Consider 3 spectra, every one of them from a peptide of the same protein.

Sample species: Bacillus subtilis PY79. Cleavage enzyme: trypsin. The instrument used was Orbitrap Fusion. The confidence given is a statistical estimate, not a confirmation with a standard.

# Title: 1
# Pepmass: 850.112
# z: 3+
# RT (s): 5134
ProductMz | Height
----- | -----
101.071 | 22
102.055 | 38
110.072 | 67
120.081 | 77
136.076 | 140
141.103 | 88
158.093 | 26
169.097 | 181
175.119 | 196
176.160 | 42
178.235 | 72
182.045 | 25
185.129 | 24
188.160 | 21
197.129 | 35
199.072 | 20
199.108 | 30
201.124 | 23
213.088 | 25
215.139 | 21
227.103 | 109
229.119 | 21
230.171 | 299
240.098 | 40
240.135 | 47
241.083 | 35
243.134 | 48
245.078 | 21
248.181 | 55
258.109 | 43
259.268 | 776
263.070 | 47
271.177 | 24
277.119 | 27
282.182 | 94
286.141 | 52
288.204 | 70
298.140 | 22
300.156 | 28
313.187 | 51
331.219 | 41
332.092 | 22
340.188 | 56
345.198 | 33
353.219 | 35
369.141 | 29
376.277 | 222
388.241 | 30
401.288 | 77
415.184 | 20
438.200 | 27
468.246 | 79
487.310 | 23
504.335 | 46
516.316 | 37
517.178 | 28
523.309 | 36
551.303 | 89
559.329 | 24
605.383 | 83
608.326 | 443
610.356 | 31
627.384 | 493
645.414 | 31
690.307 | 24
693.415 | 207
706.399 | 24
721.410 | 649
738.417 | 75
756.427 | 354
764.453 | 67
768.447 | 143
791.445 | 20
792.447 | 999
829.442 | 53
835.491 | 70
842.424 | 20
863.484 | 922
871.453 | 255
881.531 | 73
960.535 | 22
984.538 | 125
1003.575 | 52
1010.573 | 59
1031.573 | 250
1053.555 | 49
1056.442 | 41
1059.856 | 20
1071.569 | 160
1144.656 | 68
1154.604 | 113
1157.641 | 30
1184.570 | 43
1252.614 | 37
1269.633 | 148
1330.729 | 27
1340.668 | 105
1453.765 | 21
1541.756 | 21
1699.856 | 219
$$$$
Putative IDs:
1) [TMT6plex]-TGYGIAAPALADM[Oxidation]SLDEPEIIR (near certain)
Matched peaks:
175.12,y1
288.20,y2
401.29,y3
627.38,y5
756.43,y6
871.45,y7
984.54,y8
1071.57,y9
331.22,b1
388.24,b2
551.30,b3
608.33,b4
721.41,b5
792.45,b6
863.48,b7
960.54,b8
1031.57,b9
1144.66,b10
1330.73,b12
158.09,y1-NH3
271.18,y2-NH3
610.36,y5-NH3
738.42,y6-H2O
1053.56,y9-H2O
1154.60,y10-CH4SO
1269.63,y11-CH4SO
1340.67,y12-CH4SO
1453.77,y13-CH4SO
523.31,a3
693.42,a5
764.45,a6
835.49,a7
1003.58,a9
141.10,int AP-CO
169.10,int AP
185.13,int IA
199.11,int EP-CO
201.12,int SL
215.14,int EI-CO
227.10,int EP
229.12,int LD
240.14,int AAP
243.13,int EI
245.08,int DE
263.07,int DM[Oxidation]
282.18,int PAL
300.16,int LAD
313.19,int GIAA
340.19,int PEI
353.22,int IAAP
468.25,int PALAD
102.06,imm E
136.08,imm Y
230.17,intact tag

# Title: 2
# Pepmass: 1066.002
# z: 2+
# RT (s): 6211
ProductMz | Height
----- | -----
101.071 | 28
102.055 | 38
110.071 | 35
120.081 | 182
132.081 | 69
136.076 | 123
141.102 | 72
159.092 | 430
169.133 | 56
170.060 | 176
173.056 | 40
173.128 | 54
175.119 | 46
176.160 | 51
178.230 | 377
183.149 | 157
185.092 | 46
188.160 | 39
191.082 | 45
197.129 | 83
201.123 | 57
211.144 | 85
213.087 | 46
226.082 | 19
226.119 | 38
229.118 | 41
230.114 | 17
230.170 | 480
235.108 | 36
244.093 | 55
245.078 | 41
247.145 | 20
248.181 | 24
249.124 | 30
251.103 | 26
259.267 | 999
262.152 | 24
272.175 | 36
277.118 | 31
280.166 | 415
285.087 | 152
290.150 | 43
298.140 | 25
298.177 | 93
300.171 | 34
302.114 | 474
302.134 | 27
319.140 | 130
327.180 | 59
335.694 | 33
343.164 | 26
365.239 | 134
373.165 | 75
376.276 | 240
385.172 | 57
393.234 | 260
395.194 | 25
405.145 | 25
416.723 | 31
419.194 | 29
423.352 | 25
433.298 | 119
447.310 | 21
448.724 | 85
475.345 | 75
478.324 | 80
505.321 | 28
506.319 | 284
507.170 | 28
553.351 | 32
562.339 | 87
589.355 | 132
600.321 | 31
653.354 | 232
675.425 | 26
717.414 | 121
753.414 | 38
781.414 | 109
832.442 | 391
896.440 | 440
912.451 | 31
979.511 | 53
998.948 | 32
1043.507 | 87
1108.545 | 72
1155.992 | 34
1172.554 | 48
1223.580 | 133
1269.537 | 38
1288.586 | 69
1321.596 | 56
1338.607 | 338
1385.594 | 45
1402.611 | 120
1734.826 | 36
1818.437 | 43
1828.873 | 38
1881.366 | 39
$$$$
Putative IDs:
1) [TMT6plex]-YLM[Oxidation]QDFEDDPLSIWN (near certain)
Matched peaks:
319.14,y2
393.23,b1
506.32,b2
653.35,b3
781.41,b4
896.44,b5
1043.51,b6
1172.55,b7
1402.61,b9
302.11,y2-NH3
589.36,b3-CH4SO
717.41,b4-CH4SO
832.44,b5-CH4SO
979.51,b6-CH4SO
1223.58,b8-CH4SO
1338.61,b9-CH4SO
365.24,a1
478.32,a2
753.41,a4
280.17,int PLS-H2O
298.18,int PLS
507.17,int DFED
101.07,imm Q
102.06,imm E
120.08,imm F
136.08,imm Y
159.09,imm W
230.17,intact tag

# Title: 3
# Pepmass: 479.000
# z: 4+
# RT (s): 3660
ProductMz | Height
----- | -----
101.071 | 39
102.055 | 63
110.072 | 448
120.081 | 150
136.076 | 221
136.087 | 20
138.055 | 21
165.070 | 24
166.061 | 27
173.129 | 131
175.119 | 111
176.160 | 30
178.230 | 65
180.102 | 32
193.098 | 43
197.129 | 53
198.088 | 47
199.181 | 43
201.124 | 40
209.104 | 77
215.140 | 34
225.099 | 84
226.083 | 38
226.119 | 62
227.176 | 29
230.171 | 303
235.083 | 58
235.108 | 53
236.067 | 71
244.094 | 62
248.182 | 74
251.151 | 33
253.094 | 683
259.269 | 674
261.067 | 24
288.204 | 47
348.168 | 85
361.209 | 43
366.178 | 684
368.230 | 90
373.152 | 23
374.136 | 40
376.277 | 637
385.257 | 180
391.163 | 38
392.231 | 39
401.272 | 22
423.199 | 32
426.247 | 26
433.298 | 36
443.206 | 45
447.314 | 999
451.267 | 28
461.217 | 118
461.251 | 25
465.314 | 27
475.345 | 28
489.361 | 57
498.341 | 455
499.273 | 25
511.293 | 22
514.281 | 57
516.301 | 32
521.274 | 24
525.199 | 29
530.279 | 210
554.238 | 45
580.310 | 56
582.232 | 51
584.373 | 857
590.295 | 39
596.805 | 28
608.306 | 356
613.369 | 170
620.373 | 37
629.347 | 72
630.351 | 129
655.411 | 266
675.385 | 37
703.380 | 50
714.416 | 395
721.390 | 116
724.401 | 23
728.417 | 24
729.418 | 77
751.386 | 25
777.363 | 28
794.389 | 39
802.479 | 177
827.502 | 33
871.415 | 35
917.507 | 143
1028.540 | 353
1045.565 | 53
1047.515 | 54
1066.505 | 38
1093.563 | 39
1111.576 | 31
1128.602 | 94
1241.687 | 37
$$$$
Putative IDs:
1) DHLLELM[Oxidation]QDFAHAK[TMT6plex] (near certain)
Matched peaks:
376.28,y1
447.31,y2
584.37,y3
655.41,y4
802.48,y5
917.51,y6
1045.57,y7
596.81,y8^2+
253.09,b2
366.18,b3
608.31,b5
721.39,b6
1028.54,y7-NH3
514.28,y7-H2O^2+
1128.60,y8-CH4SO
1241.69,y9-CH4SO
235.08,b2-H2O
348.17,b3-H2O
461.25,b4-H2O
590.30,b5-H2O
703.38,b6-H2O
1047.52,b9-CH4SO
225.10,a2
580.31,a5
199.18,int LL-CO
209.10,int AH
227.18,int LL
244.09,int QD
251.15,int HL
391.16,int QDF
101.07,imm Q
102.06,imm E
110.07,imm H
120.08,imm F
230.17,intact tag

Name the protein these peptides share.
Stage IV sporulation protein A (spoIVA, P35149).

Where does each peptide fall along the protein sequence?
DHLLELMQDFAHAK (334-347), TGYGIAAPALADMSLDEPEIIR (363-384), YLMQDFEDDPLSIWN (427-441).

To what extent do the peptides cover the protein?
Of 492 residues, they cover 51 (10%).